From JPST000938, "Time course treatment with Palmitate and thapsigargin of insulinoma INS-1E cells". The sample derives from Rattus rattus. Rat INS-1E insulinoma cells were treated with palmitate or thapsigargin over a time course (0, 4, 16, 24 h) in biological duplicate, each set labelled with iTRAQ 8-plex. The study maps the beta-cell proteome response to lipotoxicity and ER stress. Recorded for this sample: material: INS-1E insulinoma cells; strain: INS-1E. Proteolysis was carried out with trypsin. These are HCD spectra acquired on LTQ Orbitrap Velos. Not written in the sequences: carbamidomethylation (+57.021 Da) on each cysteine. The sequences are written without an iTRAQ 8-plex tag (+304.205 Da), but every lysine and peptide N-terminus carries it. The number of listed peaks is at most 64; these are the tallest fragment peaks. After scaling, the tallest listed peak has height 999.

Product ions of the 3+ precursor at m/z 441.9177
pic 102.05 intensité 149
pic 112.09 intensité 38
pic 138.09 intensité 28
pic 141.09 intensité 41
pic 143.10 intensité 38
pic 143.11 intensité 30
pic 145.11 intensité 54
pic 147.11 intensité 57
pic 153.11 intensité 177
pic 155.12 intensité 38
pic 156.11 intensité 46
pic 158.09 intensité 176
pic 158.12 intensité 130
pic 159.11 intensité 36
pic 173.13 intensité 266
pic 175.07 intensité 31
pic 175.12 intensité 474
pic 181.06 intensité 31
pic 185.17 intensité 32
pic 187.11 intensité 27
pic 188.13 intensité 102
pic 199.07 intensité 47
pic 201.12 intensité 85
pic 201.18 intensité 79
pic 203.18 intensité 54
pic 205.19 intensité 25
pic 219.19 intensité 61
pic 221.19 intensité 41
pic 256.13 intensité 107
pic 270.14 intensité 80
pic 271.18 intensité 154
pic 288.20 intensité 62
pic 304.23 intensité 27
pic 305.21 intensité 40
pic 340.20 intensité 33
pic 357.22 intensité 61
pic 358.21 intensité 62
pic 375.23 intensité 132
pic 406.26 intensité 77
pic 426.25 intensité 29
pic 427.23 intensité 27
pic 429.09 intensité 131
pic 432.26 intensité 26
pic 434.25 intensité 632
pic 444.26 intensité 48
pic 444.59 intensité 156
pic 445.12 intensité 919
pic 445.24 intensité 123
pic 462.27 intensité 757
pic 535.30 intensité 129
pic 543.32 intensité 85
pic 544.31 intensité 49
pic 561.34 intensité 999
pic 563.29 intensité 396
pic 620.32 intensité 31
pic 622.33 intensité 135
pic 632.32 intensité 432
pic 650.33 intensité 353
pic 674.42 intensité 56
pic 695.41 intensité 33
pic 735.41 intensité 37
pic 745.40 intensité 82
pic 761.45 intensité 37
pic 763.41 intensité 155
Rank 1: EESIVSSLR
Reliability: 99%
PTMs: only the fixed ones
Chemical formula: C49[13C]7H98N15[15N]O20
Calculated monoisotopic mass: 1322.7348 Da
Mass error: -2.7 ppm
Intensity explained: 70%
Backbone bonds with an ion: 8 of 8
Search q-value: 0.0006
Observed mass: 1322.731 Da
Ion assignments:
175.12	y1
288.20	y2
375.23	y3
462.27	y4
561.34	y5
674.42	y6
761.45	y7
434.25	b1
563.29	b2
650.33	b3
763.41	b4
158.09	y1-NH3
271.18	y2-NH3
357.22	y3-H2O
358.21	y3-NH3
444.26	y4-H2O
445.24	y4-NH3
543.32	y5-H2O
544.31	y5-NH3
632.32	b3-H2O
745.40	b4-H2O
406.26	a1
535.30	a2
622.33	a3
735.41	a4
159.11	int VS-CO
173.13	int SI-CO
175.07	int SS
187.11	int VS
201.12	int SI
102.05	immonium E
112.09	immonium R-NH3
305.21	cleaved tag